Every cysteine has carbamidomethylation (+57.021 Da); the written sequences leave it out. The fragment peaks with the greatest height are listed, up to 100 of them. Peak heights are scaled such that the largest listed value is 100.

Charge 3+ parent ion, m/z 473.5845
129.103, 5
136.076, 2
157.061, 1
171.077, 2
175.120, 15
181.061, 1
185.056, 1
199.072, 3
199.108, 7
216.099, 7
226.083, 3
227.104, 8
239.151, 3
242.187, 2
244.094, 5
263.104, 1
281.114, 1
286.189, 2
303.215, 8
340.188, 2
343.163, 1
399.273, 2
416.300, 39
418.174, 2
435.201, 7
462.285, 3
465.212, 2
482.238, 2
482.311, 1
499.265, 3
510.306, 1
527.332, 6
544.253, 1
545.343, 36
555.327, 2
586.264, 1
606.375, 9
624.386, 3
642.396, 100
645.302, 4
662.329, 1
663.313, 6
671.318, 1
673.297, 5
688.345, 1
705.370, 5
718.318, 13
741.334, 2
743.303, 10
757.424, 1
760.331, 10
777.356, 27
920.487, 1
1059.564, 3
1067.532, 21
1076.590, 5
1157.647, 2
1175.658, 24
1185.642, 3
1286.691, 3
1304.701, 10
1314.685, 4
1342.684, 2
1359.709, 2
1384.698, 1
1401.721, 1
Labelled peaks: 642.396 [y5], 416.300 [y3], 545.343 [y4], 777.356 [b6], 1175.658 [y9], 175.120 [y1], 760.331 [b6-NH3], 1304.701 [y10], 303.215 [y2], 227.104 [int(PE)], 199.108 [int(PE-CO)], 216.099 [a2], 435.201 [int(RYD)], 527.332 [y4-H2O], 244.094 [b2], 1076.590 [y8], 645.302 [b5-NH3], 624.386 [y5-H2O], 1286.691 [y10-H2O], 226.083 [b2-H2O], 499.265 [b4], 1059.564 [y8-NH3], 286.189 [y2-NH3], 399.273 [y3-NH3], 136.076 [immonium Y], 1157.647 [y9-H2O], 482.238 [b4-NH3], 242.187 [int(LK)], 340.188 [int(PEL)], 920.487 [y7], 757.424 [y6], 343.163 [b3], 662.329 [b5]
Best hit: NEVRYDPELKR
Confidence in the match: high
Modified residues: none | Theoretical neutral mass: 1417.7314 Da | Matched intensity: 75% | Precursor neutral mass: 1417.732 Da | Peptide ends: one end was not made by the enzyme | Order not shown by the fragments: none

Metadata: This sample is of Caenorhabditis elegans origin. The sample: strain: syp-4::ha(ie29); gfp::cosa-1(meIs8); genotype: HA-tagged SYP-4, GFP-tagged COSA-1; material: meiotic nuclei from germline; time: young adult (48 hours after L1); medium: peptone-enriched nematode growth medium with E. coli OP50; treatment: bait: anti-HA antibody (SYP-4::HA); extract: anti-HA immunoprecipitation, in-gel digestion. Digestion enzyme: chymotrypsin.